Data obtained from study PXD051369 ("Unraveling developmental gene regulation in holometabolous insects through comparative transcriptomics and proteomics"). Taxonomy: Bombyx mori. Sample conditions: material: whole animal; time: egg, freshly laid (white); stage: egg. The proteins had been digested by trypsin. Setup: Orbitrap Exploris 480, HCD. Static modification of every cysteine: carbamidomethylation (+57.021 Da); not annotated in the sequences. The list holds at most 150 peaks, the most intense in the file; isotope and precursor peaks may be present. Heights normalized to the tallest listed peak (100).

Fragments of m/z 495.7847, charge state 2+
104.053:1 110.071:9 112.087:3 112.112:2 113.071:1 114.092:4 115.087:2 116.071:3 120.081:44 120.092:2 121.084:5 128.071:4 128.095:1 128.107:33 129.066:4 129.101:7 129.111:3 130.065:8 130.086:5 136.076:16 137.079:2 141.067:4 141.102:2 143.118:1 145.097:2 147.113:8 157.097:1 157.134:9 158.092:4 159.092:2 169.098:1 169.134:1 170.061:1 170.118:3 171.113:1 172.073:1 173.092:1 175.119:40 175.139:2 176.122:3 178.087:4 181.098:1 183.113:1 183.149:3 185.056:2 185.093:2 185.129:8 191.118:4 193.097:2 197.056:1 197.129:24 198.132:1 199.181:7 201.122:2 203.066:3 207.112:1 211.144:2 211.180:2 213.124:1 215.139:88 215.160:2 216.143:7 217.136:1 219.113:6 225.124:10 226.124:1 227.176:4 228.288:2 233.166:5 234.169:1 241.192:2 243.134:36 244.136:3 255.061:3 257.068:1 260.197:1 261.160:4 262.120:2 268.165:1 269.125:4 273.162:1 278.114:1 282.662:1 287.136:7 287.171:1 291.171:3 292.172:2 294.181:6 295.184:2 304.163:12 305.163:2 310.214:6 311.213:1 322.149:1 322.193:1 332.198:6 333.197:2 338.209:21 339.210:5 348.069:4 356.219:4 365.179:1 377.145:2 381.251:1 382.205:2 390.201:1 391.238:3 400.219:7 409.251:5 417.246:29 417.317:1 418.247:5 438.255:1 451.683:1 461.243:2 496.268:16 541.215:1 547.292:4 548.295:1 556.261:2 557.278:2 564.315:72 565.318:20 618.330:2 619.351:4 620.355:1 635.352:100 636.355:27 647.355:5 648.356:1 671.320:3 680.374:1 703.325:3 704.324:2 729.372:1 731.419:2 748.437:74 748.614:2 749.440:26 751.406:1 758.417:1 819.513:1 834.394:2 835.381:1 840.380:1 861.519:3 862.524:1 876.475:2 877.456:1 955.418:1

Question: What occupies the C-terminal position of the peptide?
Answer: Arginine [R].

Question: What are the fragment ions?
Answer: 175.119 y1+, 304.163 y2+, 417.246 y3+, 564.315 y4+, 282.662 y4++, 635.352 y5+, 748.437 y6+, 861.519 y7+, 243.134 b2+, 356.219 b3+, 158.092 y1-NH3+, 287.136 y2-NH3+, 400.219 y3-NH3+, 547.292 y4-NH3+, 618.330 y5-NH3+, 225.124 b2-H2O+, 338.209 b3-H2O+, 215.139 a2+, 157.134 int. LA-CO, 185.129 int. LA, 191.118 int. AF-CO, 199.181 int. LL-CO, 219.113 int. AF, 227.176 int. LL, 233.166 int. FL-CO, 261.160 int. FL, 332.198 int. LAF, 390.201 int. FLE, 461.243 int. AFLE, 112.087 imm(R-NH3), 120.081 imm(F), 121.084 imm(F) iso1, 176.122 y1+ iso1, 216.143 a2+ iso1, 234.169 int. FL-CO iso1, 244.136 b2+ iso1, 305.163 y2+ iso1, 339.210 b3-H2O+ iso1, 418.247 y3+ iso1, 548.295 y4-NH3+ iso1, 565.318 y4+ iso1, 636.355 y5+ iso1, 749.440 y6+ iso1, 862.524 y7+ iso1

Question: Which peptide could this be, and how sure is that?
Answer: ELLAFLER
Confidence: almost certain